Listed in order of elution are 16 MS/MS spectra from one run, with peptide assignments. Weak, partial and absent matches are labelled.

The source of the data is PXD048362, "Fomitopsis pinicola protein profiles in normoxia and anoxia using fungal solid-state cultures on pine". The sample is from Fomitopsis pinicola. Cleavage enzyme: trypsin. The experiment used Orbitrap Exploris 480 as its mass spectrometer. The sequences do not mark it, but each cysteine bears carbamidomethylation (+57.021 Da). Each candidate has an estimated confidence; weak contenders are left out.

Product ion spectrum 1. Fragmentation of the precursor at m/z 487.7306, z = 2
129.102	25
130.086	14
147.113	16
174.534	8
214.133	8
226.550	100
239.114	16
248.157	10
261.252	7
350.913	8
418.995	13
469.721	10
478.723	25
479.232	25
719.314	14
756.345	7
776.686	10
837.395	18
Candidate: HTQESGSTK
Estimated probability: 90%
Alternative assignments: none
Calculated monoisotopic mass: 973.4465 Da
Ion assignments:
129.102	25	y1-H2O+
130.086	14	y1-NH3+
147.113	16	y1+
174.534	8	unknown
214.133	8	unknown
226.550	100	unknown
239.114	16	b2+
248.157	10	y2+
261.252	7	unknown
350.913	8	unknown
418.995	13	unknown
469.721	10	unknown
478.723	25	precursor-H2O++
479.232	25	unknown
719.314	14	y7-NH3+
756.345	7	unknown
776.686	10	unknown
837.395	18	y8+

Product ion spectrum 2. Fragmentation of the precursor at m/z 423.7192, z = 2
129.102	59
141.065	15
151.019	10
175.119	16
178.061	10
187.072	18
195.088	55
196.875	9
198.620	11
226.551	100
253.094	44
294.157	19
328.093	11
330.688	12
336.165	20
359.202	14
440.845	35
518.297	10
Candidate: unknown

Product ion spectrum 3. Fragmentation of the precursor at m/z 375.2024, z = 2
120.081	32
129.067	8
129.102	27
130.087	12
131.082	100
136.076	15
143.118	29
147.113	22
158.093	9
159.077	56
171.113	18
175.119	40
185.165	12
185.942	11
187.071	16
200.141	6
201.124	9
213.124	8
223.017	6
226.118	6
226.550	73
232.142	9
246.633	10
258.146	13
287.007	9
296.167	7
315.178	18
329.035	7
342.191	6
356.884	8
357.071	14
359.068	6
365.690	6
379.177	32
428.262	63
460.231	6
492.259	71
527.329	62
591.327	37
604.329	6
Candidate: SAVLM[Oxidation]GR
Estimated probability: 80%
Alternative assignments: something unlisted (20%)
Ion assignments:
120.081	32	unknown
129.067	8	unknown
129.102	27	unknown
130.087	12	unknown
131.082	100	a2+
136.076	15	unknown
143.118	29	internal AV-CO
147.113	22	unknown
158.093	9	y1-NH3+
159.077	56	b2+
171.113	18	internal AV
175.119	40	y1+
185.165	12	unknown
185.942	11	unknown
187.071	16	unknown
200.141	6	unknown
201.124	9	unknown
213.124	8	unknown
223.017	6	unknown
226.118	6	unknown
226.550	73	unknown
232.142	9	y2+
246.633	10	y4++
258.146	13	b3+
287.007	9	unknown
296.167	7	y5++
315.178	18	y3-CH4SO+
329.035	7	unknown
342.191	6	unknown
356.884	8	unknown
357.071	14	unknown
359.068	6	unknown
365.690	6	unknown
379.177	32	y3+
428.262	63	y4-CH4SO+
460.231	6	unknown
492.259	71	y4+
527.329	62	y5-CH4SO+
591.327	37	y5+
604.329	6	unknown

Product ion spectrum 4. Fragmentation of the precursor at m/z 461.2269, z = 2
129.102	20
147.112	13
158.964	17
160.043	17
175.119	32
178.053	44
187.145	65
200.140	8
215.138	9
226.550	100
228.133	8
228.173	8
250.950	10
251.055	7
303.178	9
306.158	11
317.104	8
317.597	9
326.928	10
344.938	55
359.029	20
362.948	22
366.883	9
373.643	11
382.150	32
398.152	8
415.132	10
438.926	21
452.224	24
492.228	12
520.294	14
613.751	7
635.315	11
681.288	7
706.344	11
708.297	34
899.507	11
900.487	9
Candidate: QSADTIMR
Estimated probability: 85%
Alternative assignments: something unlisted (15%)
Calculated monoisotopic mass: 920.4386 Da
Ion assignments:
129.102	20	unknown
147.112	13	unknown
158.964	17	unknown
160.043	17	unknown
175.119	32	y1+
178.053	44	unknown
187.145	65	unknown
200.140	8	unknown
215.138	9	unknown
226.550	100	unknown
228.133	8	unknown
228.173	8	unknown
250.950	10	unknown
251.055	7	unknown
303.178	9	unknown
306.158	11	y2+
317.104	8	unknown
317.597	9	unknown
326.928	10	unknown
344.938	55	unknown
359.029	20	unknown
362.948	22	unknown
366.883	9	unknown
373.643	11	unknown
382.150	32	unknown
398.152	8	unknown
415.132	10	unknown
438.926	21	unknown
452.224	24	precursor-H2O++
492.228	12	unknown
520.294	14	y4+
613.751	7	unknown
635.315	11	y5+
681.288	7	unknown
706.344	11	y6+
708.297	34	unknown
899.507	11	unknown
900.487	9	unknown

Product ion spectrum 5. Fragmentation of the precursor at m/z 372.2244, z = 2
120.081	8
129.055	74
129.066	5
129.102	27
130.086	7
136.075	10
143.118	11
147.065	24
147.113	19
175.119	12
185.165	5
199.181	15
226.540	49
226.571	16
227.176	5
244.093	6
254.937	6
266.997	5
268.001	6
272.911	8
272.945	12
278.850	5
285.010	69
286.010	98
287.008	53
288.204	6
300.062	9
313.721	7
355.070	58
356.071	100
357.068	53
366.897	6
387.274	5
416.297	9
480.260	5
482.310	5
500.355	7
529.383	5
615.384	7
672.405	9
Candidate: AGDLIVR
Estimated probability: 65%
Alternative assignments: AGDLLVR (10%); something unlisted (25%)
Mass alone cannot separate the I and L versions.
Ion assignments for the first candidate:
120.081	8	unknown
129.055	74	unknown
129.066	5	b2+
129.102	27	unknown
130.086	7	unknown
136.075	10	unknown
143.118	11	unknown
147.065	24	unknown
147.113	19	unknown
175.119	12	y1+
185.165	5	unknown
199.181	15	unknown
226.540	49	unknown
226.571	16	unknown
227.176	5	unknown
244.093	6	b3+
254.937	6	unknown
266.997	5	unknown
268.001	6	unknown
272.911	8	unknown
272.945	12	unknown
278.850	5	unknown
285.010	69	unknown
286.010	98	unknown
287.008	53	unknown
288.204	6	unknown
300.062	9	unknown
313.721	7	unknown
355.070	58	unknown
356.071	100	unknown
357.068	53	unknown
366.897	6	unknown
387.274	5	y3+
416.297	9	unknown
480.260	5	unknown
482.310	5	unknown
500.355	7	y4+
529.383	5	unknown
615.384	7	y5+
672.405	9	y6+

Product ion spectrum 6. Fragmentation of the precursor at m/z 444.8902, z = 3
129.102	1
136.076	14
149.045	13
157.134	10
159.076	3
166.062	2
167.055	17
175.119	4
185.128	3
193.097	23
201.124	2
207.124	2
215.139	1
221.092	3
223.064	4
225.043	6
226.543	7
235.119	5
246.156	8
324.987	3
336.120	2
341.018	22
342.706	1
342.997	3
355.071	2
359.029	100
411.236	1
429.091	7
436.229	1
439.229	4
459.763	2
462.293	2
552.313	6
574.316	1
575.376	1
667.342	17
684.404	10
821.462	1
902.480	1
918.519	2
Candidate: ANNDPFASLDLR
Estimated probability: 25%
Alternative assignments: something unlisted (75%)
Ion assignments:
129.102	1	unknown
136.076	14	unknown
149.045	13	unknown
157.134	10	unknown
159.076	3	unknown
166.062	2	unknown
167.055	17	unknown
175.119	4	y1+
185.128	3	unknown
193.097	23	unknown
201.124	2	unknown
207.124	2	unknown
215.139	1	unknown
221.092	3	unknown
223.064	4	unknown
225.043	6	unknown
226.543	7	unknown
235.119	5	unknown
246.156	8	unknown
324.987	3	unknown
336.120	2	unknown
341.018	22	unknown
342.706	1	unknown
342.997	3	unknown
355.071	2	unknown
359.029	100	unknown
411.236	1	y7++
429.091	7	unknown
436.229	1	unknown
439.229	4	unknown
459.763	2	y8++
462.293	2	unknown
552.313	6	unknown
574.316	1	unknown
575.376	1	unknown
667.342	17	unknown
684.404	10	unknown
821.462	1	y7+
902.480	1	unknown
918.519	2	y8+

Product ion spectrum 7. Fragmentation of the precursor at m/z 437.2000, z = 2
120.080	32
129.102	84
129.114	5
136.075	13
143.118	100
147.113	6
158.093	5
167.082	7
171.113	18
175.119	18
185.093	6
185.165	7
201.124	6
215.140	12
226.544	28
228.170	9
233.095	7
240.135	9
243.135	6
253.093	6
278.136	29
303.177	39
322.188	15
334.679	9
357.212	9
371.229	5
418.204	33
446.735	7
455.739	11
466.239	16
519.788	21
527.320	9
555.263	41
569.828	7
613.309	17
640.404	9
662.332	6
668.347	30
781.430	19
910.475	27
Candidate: EMFGYAR
Estimated probability: 65%
Alternative assignments: something unlisted (35%)
Ion assignments:
120.080	32	immonium F
129.102	84	unknown
129.114	5	immonium R
136.075	13	immonium Y
143.118	100	unknown
147.113	6	unknown
158.093	5	y1-NH3+
167.082	7	unknown
171.113	18	unknown
175.119	18	y1+
185.093	6	unknown
185.165	7	unknown
201.124	6	unknown
215.140	12	unknown
226.544	28	unknown
228.170	9	unknown
233.095	7	a2+
240.135	9	unknown
243.135	6	unknown
253.093	6	unknown
278.136	29	unknown
303.177	39	unknown
322.188	15	unknown
334.679	9	unknown
357.212	9	unknown
371.229	5	unknown
418.204	33	unknown
446.735	7	unknown
455.739	11	unknown
466.239	16	y4+
519.788	21	unknown
527.320	9	unknown
555.263	41	unknown
569.828	7	unknown
613.309	17	y5+
640.404	9	unknown
662.332	6	unknown
668.347	30	unknown
781.430	19	unknown
910.475	27	unknown
Probable second peptide in the scan: GIVKEIIHDAGR (3+, m/z 436.59): b2+ 171.113, y3+ 303.177, y4+ 418.204, b5+ 527.320, y5+ 555.263, b6+ 640.404, y6+ 668.347, y7+ 781.430, y8+ 910.475

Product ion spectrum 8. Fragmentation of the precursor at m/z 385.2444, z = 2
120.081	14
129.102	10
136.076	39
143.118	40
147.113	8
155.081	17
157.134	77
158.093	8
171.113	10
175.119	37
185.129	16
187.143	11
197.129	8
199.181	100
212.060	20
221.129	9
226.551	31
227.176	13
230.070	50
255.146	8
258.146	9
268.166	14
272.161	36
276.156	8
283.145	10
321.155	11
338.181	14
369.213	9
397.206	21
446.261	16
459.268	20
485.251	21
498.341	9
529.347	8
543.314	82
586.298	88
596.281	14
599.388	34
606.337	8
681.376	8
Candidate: LIPGLEK
Estimated probability: 55%
Alternative assignments: something unlisted (45%)
Ion assignments:
120.081	14	unknown
129.102	10	y1-H2O+
136.076	39	unknown
143.118	40	unknown
147.113	8	y1+
155.081	17	unknown
157.134	77	unknown
158.093	8	unknown
171.113	10	unknown
175.119	37	unknown
185.129	16	unknown
187.143	11	unknown
197.129	8	unknown
199.181	100	a2+
212.060	20	unknown
221.129	9	unknown
226.551	31	unknown
227.176	13	b2+
230.070	50	unknown
255.146	8	unknown
258.146	9	y2-H2O+
268.166	14	internal IPG
272.161	36	y5++
276.156	8	y2+
283.145	10	unknown
321.155	11	unknown
338.181	14	unknown
369.213	9	unknown
397.206	21	internal PGLE
446.261	16	y4+
459.268	20	unknown
485.251	21	unknown
498.341	9	unknown
529.347	8	unknown
543.314	82	y5+
586.298	88	unknown
596.281	14	unknown
599.388	34	unknown
606.337	8	unknown
681.376	8	unknown

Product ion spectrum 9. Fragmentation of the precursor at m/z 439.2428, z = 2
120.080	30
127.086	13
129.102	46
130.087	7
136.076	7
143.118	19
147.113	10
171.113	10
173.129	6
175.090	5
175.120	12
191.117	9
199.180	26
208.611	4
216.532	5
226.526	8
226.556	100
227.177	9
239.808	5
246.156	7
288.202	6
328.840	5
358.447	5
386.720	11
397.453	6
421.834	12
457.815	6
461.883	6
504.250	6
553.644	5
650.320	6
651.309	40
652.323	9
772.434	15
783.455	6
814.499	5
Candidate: LLFEEAR
Estimated probability: 40%
Alternative assignments: something unlisted (60%)
Ion assignments:
120.080	30	immonium F
127.086	13	unknown
129.102	46	unknown
130.087	7	unknown
136.076	7	unknown
143.118	19	unknown
147.113	10	unknown
171.113	10	unknown
173.129	6	unknown
175.090	5	unknown
175.120	12	y1+
191.117	9	unknown
199.180	26	a2+
208.611	4	unknown
216.532	5	unknown
226.526	8	unknown
226.556	100	unknown
227.177	9	b2+
239.808	5	unknown
246.156	7	y2+
288.202	6	unknown
328.840	5	unknown
358.447	5	unknown
386.720	11	unknown
397.453	6	unknown
421.834	12	unknown
457.815	6	unknown
461.883	6	unknown
504.250	6	y4+
553.644	5	unknown
650.320	6	unknown
651.309	40	y5+
652.323	9	unknown
772.434	15	unknown
783.455	6	unknown
814.499	5	unknown

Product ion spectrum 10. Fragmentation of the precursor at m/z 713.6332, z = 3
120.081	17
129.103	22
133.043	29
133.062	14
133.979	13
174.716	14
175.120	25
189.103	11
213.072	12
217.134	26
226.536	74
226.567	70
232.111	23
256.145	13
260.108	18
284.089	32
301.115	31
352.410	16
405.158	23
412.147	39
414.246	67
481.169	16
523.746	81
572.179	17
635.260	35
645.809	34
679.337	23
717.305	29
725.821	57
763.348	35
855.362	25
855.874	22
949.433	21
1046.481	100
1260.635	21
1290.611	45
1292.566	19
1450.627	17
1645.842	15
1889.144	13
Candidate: unassigned

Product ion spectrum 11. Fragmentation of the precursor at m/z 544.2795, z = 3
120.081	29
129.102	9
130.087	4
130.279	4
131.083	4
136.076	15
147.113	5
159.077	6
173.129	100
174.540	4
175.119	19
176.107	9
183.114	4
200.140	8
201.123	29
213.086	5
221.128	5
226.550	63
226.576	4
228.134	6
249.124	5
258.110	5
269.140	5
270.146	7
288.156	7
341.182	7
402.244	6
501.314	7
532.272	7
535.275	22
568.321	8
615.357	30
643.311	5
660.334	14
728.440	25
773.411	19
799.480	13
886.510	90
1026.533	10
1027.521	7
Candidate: not identified
Several fragments fit a peptide of similar m/z: SISALNVNLR (2+, m/z 543.82): y1+ 175.119, b2+ 201.123, b3+ 288.156, y3+ 402.244, y4+ 501.314, y5+ 615.357, y6+ 728.440, y7+ 799.480, y8+ 886.510

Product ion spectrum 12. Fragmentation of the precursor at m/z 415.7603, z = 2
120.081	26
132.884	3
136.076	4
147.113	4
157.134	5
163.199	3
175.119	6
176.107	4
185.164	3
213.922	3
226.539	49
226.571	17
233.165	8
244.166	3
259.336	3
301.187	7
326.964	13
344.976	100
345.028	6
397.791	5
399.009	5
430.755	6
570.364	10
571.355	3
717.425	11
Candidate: IFGVIGPK
Estimated probability: 55%
Alternative assignments: LFGVVAPK (30%); something unlisted (15%)
The fragments do not clearly separate these candidates.
Ion assignments for the first candidate:
120.081	26	immonium F
132.884	3	unknown
136.076	4	unknown
147.113	4	y1+
157.134	5	unknown
163.199	3	unknown
175.119	6	unknown
176.107	4	unknown
185.164	3	unknown
213.922	3	unknown
226.539	49	unknown
226.571	17	unknown
233.165	8	a2+
244.166	3	y2+
259.336	3	unknown
301.187	7	y3+
326.964	13	unknown
344.976	100	unknown
345.028	6	unknown
397.791	5	unknown
399.009	5	unknown
430.755	6	unknown
570.364	10	y6+
571.355	3	unknown
717.425	11	y7+

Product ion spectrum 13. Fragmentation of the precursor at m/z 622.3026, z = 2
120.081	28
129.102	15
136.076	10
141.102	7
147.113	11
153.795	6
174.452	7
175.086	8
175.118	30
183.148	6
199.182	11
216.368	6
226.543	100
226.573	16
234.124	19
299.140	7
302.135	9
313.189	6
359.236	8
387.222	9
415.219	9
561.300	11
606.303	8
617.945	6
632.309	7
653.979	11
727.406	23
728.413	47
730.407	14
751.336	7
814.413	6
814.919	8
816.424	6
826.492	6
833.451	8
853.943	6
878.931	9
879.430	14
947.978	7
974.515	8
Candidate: no reliable match

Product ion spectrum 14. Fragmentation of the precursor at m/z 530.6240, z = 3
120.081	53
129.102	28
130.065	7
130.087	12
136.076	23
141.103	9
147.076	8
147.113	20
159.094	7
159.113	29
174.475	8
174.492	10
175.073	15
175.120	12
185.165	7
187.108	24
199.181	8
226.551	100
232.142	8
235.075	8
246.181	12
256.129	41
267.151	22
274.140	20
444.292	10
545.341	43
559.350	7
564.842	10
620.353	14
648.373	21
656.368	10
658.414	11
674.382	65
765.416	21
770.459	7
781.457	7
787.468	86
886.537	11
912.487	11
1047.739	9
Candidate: M[Oxidation]SVQGVADKVAELVK
Estimated probability: 90%
Alternative assignments: none
Calculated monoisotopic mass: 1588.8494 Da
Source protein: 2,3-bisphosphoglycerate-independent phosphoglycerate mutase (FOMPIDRAFT_1024867, S8E343)
Position in protein: 371-385
Ion assignments:
120.081	53	unknown
129.102	28	y1-H2O+
130.065	7	unknown
130.087	12	y1-NH3+
136.076	23	unknown
141.103	9	unknown
147.076	8	unknown
147.113	20	y1+
159.094	7	unknown
159.113	29	unknown
174.475	8	unknown
174.492	10	unknown
175.073	15	unknown
175.120	12	unknown
185.165	7	unknown
187.108	24	unknown
199.181	8	unknown
226.551	100	unknown
232.142	8	unknown
235.075	8	b2+
246.181	12	y2+
256.129	41	unknown
267.151	22	unknown
274.140	20	unknown
444.292	10	unknown
545.341	43	unknown
559.350	7	y5+
564.842	10	y11++
620.353	14	y12-NH3++
648.373	21	unknown
656.368	10	unknown
658.414	11	y6+
674.382	65	unknown
765.416	21	unknown
770.459	7	unknown
781.457	7	unknown
787.468	86	unknown
886.537	11	unknown
912.487	11	unknown
1047.739	9	unknown
Probable second peptide in the scan: SSVLETIVGR (2+, m/z 530.80): b2+ 175.073, y1+ 175.120, y2+ 232.142, b3+ 274.140, y4+ 444.292, y5+ 545.341, y6+ 674.382, y7+ 787.468, y8+ 886.537

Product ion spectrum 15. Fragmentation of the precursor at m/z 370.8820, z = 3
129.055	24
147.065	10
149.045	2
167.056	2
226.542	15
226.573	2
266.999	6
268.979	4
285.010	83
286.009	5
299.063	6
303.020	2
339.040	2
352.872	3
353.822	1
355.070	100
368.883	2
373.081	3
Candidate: none found

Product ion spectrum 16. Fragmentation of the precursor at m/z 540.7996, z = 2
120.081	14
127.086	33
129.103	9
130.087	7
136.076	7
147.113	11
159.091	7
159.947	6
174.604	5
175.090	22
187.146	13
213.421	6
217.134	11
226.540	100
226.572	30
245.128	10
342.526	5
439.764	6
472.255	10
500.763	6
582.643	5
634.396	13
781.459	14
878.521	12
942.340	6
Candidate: AMPFVQLFK
Estimated probability: 95%
Alternative assignments: none
Calculated monoisotopic mass: 1079.5838 Da
Ion assignments:
120.081	14	immonium F
127.086	33	unknown
129.103	9	y1-H2O+
130.087	7	y1-NH3+
136.076	7	unknown
147.113	11	y1+
159.091	7	unknown
159.947	6	unknown
174.604	5	unknown
175.090	22	a2+
187.146	13	unknown
213.421	6	unknown
217.134	11	unknown
226.540	100	unknown
226.572	30	unknown
245.128	10	unknown
342.526	5	unknown
439.764	6	y7++
472.255	10	internal PFVQ
500.763	6	unknown
582.643	5	unknown
634.396	13	y5+
781.459	14	y6+
878.521	12	y7+
942.340	6	unknown